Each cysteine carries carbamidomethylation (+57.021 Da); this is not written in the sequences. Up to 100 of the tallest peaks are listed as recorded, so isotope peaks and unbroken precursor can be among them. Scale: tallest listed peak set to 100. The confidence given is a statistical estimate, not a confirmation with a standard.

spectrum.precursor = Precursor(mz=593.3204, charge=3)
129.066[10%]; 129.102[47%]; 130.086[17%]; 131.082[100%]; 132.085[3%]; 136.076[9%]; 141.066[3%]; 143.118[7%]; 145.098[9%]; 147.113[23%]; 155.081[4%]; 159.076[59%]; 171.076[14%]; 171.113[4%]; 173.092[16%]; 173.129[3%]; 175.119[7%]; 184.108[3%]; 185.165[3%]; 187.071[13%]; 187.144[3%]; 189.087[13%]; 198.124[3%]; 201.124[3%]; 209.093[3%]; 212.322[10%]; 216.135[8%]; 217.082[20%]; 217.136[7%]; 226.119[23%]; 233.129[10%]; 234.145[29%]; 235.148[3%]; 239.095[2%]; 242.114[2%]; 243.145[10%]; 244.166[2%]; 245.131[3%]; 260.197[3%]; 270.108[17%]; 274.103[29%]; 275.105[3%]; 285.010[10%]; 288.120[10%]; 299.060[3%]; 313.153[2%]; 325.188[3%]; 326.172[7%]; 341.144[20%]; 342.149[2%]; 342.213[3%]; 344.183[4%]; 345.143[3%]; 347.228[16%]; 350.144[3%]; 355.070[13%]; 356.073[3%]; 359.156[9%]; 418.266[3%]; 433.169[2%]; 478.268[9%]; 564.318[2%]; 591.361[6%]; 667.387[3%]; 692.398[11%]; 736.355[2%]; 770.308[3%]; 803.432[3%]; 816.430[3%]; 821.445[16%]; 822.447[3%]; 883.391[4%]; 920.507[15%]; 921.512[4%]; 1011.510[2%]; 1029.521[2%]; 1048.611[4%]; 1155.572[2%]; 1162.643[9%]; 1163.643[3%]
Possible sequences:
1) SADATAVNKVETLMLSK (0.90)
Modified residues: none | Calculated mass: 1776.9292 Da | Precursor mass error: +5.7 ppm | Share of listed intensity explained: 71% | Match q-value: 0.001 | Neutral mass: 1776.939 Da | Residues whose order the peaks leave open: S1-A2, T5-V7
Fragment ions: 147.113 y1+, 234.145 y2+, 347.228 y3+, 478.268 y4+, 591.361 y5+, 692.398 y6+, 821.445 y7+, 920.507 y8+, 1048.611 y9+, 1162.643 y10+, 159.076 b2+, 274.103 b3+, 345.143 b4+, 816.430 b16++, 129.102 y1-H2O+, 130.086 y1-NH3+, 216.135 y2-H2O+, 803.432 y7-H2O+, 141.066 b2-H2O+, 131.082 a2+, 143.118 AV-CO internal, 145.098 AT-CO internal, 155.081 AT-H2O internal, 171.113 AV internal, 173.092 AT internal, 173.129 LS-CO internal, 187.071 AD internal, 201.124 LS internal, 217.136 LM-CO internal, 243.145 NK internal, 245.131 LM internal, 270.108 DAT-H2O internal, 288.120 DAT internal, 326.172 ETL-H2O internal, 342.213 VNK internal, 344.183 ETL internal, 359.156 ADAT internal, 132.085 a2+ iso1, 235.148 y2+ iso1, 275.105 b3+ iso1, 822.447 y7+ iso1, 921.512 y8+ iso1, 1163.643 y10+ iso1

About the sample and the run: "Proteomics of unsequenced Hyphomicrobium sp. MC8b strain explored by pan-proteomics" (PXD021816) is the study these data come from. Biological source: Hyphomicrobium sp. MC8b. Cell pellets lysed in LDS buffer with bead beating; short SDS-PAGE, single gel band in-gel trypsin digestion; nanoLC C18 90-min gradient on Q Exactive HF, Top20 data-dependent HCD, label-free quantification. Sample details: strain: MC8b; material: cells; medium: mineral minimal medium; time: exponential phase; genome: PRJEB40967. Peptides were generated by digestion with trypsin. Instrument: Q Exactive HF.